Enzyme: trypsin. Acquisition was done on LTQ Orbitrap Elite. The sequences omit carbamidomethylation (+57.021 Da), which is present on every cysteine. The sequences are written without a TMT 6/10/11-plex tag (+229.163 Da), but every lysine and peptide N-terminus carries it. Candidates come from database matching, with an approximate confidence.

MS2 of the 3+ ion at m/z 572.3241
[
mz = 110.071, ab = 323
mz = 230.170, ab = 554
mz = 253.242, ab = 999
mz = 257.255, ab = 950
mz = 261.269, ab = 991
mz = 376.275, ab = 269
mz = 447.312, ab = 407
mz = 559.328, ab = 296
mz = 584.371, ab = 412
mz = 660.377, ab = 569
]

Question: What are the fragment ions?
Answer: y1+ = 376.275; y2+ = 447.312; y3+ = 584.371; b3+ = 559.328; b4+ = 660.377; H immonium = 110.071; intact tag = 230.170

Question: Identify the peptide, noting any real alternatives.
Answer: DTITPM[Oxidation]VQHAK
Conf.: very high
Other candidates: none in contention

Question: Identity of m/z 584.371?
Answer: Identity of m/z 584.371: y3+ - the last 3 residues (HAK), charge 1+.

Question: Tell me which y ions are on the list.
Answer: y1, y2 and y3.

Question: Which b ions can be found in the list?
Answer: b3 and b4.

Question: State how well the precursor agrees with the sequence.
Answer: Calc. m/z 572.3236, error +0.9 ppm.